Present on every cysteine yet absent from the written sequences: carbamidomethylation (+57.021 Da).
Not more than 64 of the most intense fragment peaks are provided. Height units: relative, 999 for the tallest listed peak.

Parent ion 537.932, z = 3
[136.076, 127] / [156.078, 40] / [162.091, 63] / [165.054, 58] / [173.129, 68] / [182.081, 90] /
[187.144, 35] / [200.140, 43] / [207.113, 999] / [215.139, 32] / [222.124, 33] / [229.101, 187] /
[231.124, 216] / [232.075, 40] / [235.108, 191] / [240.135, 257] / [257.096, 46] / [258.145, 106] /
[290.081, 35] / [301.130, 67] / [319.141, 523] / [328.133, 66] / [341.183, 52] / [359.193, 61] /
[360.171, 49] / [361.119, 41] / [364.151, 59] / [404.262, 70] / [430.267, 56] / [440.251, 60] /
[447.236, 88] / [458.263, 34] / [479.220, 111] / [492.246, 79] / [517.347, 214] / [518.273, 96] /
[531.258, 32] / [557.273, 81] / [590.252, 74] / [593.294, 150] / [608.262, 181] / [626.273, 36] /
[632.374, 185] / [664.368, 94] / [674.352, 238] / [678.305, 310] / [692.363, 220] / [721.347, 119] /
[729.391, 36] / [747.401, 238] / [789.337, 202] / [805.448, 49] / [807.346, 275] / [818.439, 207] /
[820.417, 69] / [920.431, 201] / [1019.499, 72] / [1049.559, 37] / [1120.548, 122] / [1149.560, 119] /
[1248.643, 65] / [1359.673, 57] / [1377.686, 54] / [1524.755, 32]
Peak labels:
  182.08 y1
  319.14 y2
  447.24 y3
  518.27 y4
  678.31 y5
  807.35 y6
  920.43 y7
  1019.50 y8
  1120.55 y9
  1248.64 y10
  1377.69 y11
  1524.76 y12
  235.11 b2
  364.15 b3
  492.25 b4
  593.29 b5
  692.36 b6
  805.45 b7
  301.13 y2-H2O
  789.34 y6-H2O
  1359.67 y11-H2O
  674.35 b6-H2O
  207.11 a2
  664.37 a6
  200.14 int AK
  232.08 int CA
  240.14 int EK-H2O
  258.15 int EK
  290.08 int EC
  341.18 int EKT-H2O
  359.19 int EKT
  360.17 int CAK
  361.12 int ECA
  458.26 int EKTV
  136.08 imm Y
Leading candidate: SFEKTVIECAKHY
Est. probability: 0.99
Modified residues: only the fixed ones | Intensity explained: 65% | Bonds covered: 12 of 12 | From protein: Synaptonemal complex protein 4 (syp-4, Q9N5K3) | Protein positions: 213-225 | Protein's organism: Caenorhabditis elegans | Precursor neutral mass: 1610.774 Da | Termini: one end was not made by the enzyme

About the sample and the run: The sample material stems from Caenorhabditis elegans. Conditions of this sample: strain: syp-4::ha(ie29); gfp::cosa-1(meIs8); genotype: HA-tagged SYP-4, GFP-tagged COSA-1; material: meiotic nuclei from germline; time: young adult (48 hours after L1); medium: peptone-enriched nematode growth medium with E. coli OP50; treatment: bait: anti-HA antibody (SYP-4::HA); extract: anti-HA immunoprecipitation, in-gel digestion. Peptides were generated by digestion with chymotrypsin.